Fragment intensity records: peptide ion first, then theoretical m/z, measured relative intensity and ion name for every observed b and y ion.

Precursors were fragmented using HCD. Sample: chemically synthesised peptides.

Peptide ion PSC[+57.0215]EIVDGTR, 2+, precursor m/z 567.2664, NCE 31
mz=175.119, y=81, annotation=y1+; mz=185.092, y=42, annotation=b2+; mz=276.167, y=6, annotation=y2+;
mz=333.188, y=96, annotation=y3+; mz=345.123, y=23, annotation=b3+; mz=448.215, y=25, annotation=y4+;
mz=474.165, y=57, annotation=b4+; mz=475.224, y=8, annotation=y8++; mz=518.740, y=3, annotation=y9++;
mz=547.283, y=63, annotation=y5+; mz=587.249, y=10, annotation=b5+; mz=660.367, y=82, annotation=y6+;
mz=686.318, y=7, annotation=b6+; mz=789.410, y=44, annotation=y7+; mz=801.345, y=7, annotation=b7+;
mz=858.366, y=1, annotation=b8+; mz=949.441, y=83, annotation=y8+; mz=1036.473, y=100, annotation=y9+

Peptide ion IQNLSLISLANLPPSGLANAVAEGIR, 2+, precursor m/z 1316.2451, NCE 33
mz=175.119, y=6, annotation=y1+; mz=242.150, y=10, annotation=b2+; mz=345.224, y=7, annotation=y3+;
mz=356.193, y=10, annotation=b3+; mz=469.277, y=4, annotation=b4+; mz=545.304, y=7, annotation=y5+;
mz=556.309, y=3, annotation=b5+; mz=644.373, y=3, annotation=y6+; mz=669.393, y=6, annotation=b6+;
mz=715.410, y=2, annotation=y7+; mz=782.477, y=3, annotation=b7+; mz=829.453, y=2, annotation=y8+;
mz=869.509, y=2, annotation=b8+; mz=900.490, y=2, annotation=y9+; mz=1053.630, y=3, annotation=b10+;
mz=1070.595, y=4, annotation=y11+; mz=1157.627, y=2, annotation=y12+; mz=1254.680, y=7, annotation=y13+;
mz=1280.757, y=3, annotation=b12+; mz=1351.733, y=100, annotation=y14+; mz=1464.817, y=8, annotation=y15+;
mz=1578.860, y=12, annotation=y16+; mz=1649.897, y=13, annotation=y17+; mz=1762.981, y=3, annotation=y18+;
mz=1850.013, y=6, annotation=y19+; mz=1963.097, y=3, annotation=y20+

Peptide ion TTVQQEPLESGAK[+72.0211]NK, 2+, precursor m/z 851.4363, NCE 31
mz=147.113, y=8, annotation=y1+; mz=203.103, y=21, annotation=b2+; mz=261.156, y=13, annotation=y2+;
mz=302.171, y=14, annotation=b3+; mz=430.230, y=10, annotation=b4+; mz=461.272, y=18, annotation=y3+;
mz=508.275, y=8, annotation=y9++; mz=532.309, y=6, annotation=y4+; mz=558.288, y=10, annotation=b5+;
mz=589.330, y=13, annotation=y5+; mz=676.362, y=30, annotation=y6+; mz=687.331, y=8, annotation=b6+;
mz=700.854, y=1, annotation=y12++; mz=721.362, y=1, annotation=b13++; mz=784.384, y=1, annotation=b7+;
mz=805.405, y=11, annotation=y7+; mz=897.468, y=1, annotation=b8+; mz=918.489, y=5, annotation=y8+;
mz=1015.542, y=100, annotation=y9+; mz=1026.510, y=1, annotation=b9+; mz=1144.584, y=24, annotation=y10+;
mz=1241.601, y=1, annotation=b12+; mz=1272.643, y=9, annotation=y11+; mz=1400.702, y=3, annotation=y12+;
mz=1499.770, y=2, annotation=y13+; mz=1555.760, y=1, annotation=b14+; mz=1600.818, y=1, annotation=y14+